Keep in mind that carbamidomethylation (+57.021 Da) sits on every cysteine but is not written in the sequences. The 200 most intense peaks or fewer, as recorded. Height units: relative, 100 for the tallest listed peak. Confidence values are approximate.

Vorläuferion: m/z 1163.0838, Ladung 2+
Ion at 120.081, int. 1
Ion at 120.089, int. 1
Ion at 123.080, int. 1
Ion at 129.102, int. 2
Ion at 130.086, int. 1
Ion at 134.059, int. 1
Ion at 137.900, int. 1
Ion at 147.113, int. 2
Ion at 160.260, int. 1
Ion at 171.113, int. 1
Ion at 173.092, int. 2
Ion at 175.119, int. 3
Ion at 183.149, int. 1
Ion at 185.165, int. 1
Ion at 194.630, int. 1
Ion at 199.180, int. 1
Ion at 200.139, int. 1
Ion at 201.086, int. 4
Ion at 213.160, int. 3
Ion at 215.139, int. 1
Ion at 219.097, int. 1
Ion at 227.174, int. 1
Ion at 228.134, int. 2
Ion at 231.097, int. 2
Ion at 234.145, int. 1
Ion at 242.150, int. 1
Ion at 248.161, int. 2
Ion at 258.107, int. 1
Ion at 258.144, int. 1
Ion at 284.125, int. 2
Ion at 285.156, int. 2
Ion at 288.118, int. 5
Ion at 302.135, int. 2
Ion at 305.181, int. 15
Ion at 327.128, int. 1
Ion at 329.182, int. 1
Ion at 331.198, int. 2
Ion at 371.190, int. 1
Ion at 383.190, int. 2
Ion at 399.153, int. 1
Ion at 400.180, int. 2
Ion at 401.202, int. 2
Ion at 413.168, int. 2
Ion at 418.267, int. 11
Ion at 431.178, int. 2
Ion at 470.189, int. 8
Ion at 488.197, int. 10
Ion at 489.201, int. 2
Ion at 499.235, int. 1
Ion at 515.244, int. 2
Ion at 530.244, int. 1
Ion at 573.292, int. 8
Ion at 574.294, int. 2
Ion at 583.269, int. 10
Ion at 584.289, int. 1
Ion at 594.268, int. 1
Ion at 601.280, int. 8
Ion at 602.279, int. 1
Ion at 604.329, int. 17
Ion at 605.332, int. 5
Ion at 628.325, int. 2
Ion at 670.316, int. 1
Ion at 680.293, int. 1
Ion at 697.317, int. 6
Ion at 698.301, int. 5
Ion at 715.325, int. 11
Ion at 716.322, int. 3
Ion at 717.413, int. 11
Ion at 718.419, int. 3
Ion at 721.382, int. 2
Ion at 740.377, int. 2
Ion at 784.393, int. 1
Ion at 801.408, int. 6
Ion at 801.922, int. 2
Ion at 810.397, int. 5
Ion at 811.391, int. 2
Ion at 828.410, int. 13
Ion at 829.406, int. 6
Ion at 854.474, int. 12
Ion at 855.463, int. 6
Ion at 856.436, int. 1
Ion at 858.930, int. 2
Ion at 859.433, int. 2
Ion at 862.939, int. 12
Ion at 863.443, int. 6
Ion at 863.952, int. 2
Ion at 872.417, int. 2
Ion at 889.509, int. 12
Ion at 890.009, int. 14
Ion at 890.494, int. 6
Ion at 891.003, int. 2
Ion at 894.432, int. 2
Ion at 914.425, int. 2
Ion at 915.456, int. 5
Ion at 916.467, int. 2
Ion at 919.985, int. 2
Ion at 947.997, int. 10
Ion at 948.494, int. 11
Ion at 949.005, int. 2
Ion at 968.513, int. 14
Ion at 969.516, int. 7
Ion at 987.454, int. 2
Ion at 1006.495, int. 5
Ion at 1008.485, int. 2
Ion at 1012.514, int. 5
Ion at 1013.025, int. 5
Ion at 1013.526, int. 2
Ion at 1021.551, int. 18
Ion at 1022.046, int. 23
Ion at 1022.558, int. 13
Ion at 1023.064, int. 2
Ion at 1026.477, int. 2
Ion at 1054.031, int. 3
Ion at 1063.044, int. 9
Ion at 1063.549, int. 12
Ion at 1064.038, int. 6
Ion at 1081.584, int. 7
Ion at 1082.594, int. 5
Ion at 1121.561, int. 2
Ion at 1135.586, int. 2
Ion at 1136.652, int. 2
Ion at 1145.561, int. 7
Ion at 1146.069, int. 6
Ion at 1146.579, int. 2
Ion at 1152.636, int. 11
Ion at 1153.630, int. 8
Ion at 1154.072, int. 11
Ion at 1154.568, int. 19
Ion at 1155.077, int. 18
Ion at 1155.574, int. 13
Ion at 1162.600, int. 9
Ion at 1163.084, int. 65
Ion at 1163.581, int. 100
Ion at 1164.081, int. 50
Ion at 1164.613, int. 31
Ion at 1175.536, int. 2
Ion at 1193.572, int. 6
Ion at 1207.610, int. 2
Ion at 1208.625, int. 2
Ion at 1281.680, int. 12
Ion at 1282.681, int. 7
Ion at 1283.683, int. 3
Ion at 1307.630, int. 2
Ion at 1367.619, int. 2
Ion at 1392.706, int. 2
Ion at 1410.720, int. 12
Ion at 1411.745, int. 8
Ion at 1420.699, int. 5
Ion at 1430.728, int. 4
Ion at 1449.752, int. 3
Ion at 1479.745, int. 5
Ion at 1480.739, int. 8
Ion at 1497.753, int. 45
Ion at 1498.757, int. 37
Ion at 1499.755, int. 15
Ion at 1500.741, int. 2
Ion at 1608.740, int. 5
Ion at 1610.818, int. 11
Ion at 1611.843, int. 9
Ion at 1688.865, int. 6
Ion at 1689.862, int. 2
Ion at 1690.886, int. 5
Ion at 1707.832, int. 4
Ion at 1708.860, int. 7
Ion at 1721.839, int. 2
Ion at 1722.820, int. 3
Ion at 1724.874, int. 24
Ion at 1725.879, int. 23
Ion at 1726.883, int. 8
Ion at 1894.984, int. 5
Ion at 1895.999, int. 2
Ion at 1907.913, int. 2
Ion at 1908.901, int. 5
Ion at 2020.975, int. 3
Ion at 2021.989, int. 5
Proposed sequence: AQ[Deamidated]TEGINISEEALNHLGEIGTK (secure)
Modified residues: deamidation on Q2; Chemical formula: C98H161N27O38; Monoisotopic mass: 2324.1496 Da; Precursor mass error: +1.5 ppm; Protein: RuvB-like 1 (RUVBL1, Q9Y265); Taxon: Homo sapiens; Residues whose order the peaks leave open: A1-Q2, G17-E18
Matched peaks: prec++ iso1 at 1163.581, prec++ at 1163.084, prec++ iso2 at 1164.081, y14 at 1497.753, y14 iso1 at 1498.757, y16 at 1724.874, y16 iso1 at 1725.879, prec-NH3++ at 1154.568, prec-NH3++ iso1 at 1155.077, y6 at 604.329, y3 at 305.181, y14 iso2 at 1499.755, y9 at 968.513, b8 at 828.410, prec-NH3++ iso2 at 1155.574, y8 at 854.474, y13 at 1410.720, y16++ at 862.939, y20++ iso1 at 1063.549, y12 at 1281.680, b7 at 715.325, y15 at 1610.818, y7 at 717.413, y11 at 1152.636, y18++ iso1 at 948.494, prec-H2O++ at 1154.072, y4 at 418.267, b5 at 488.197, y18++ at 947.997, b6-H2O at 583.269, y20++ at 1063.044, y16 iso2 at 1726.883, y14-NH3 at 1480.739, b5-H2O at 470.189, b6 at 601.280, y11 iso1 at 1153.630, y9 iso1 at 969.516, y12 iso1 at 1282.681, y10 at 1081.584, b8 iso1 at 829.406, y16++ iso1 at 863.443, b7-H2O at 697.317, y6 iso1 at 605.332, b7-NH3 at 698.301, int. TEG at 288.118, b19 iso1 at 2021.989, b8-H2O at 810.397, y18 at 1894.984, y19++ iso1 at 1013.025, y10 iso1 at 1082.594, y19++ at 1012.514, b15 at 1608.740, b18 iso1 at 1908.901, y14-H2O at 1479.745, y16-NH3 at 1707.832, b2 at 201.086, b19 at 2020.975, y7 iso1 at 718.419, b7 iso1 at 716.322, y20-H2O++ at 1054.031, y12 iso2 at 1283.683, int. Q[Deamidated]T at 231.097, b18 at 1907.913, y1 at 147.113, y19++ iso2 at 1013.526, b16 at 1721.839, y1-H2O at 129.102, b4-H2O at 413.168, int. GIN at 285.156, b3 at 302.135, b4 at 431.178, b10-H2O at 1026.477, y13-H2O at 1392.706, y18 iso1 at 1895.999, y2 at 248.161, int. IN at 228.134, y16++ iso2 at 863.952, int. TEGI at 401.202, b5 iso1 at 489.201, a2 at 173.092, b3-H2O at 284.125, y14-H2O++ at 740.377, b6 iso1 at 602.279, int. IN-CO at 200.139, y1-NH3 at 130.086, int. GI at 171.113

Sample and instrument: Source species: Homo sapiens. The protease used was trypsin. Fragmentation used: HCD.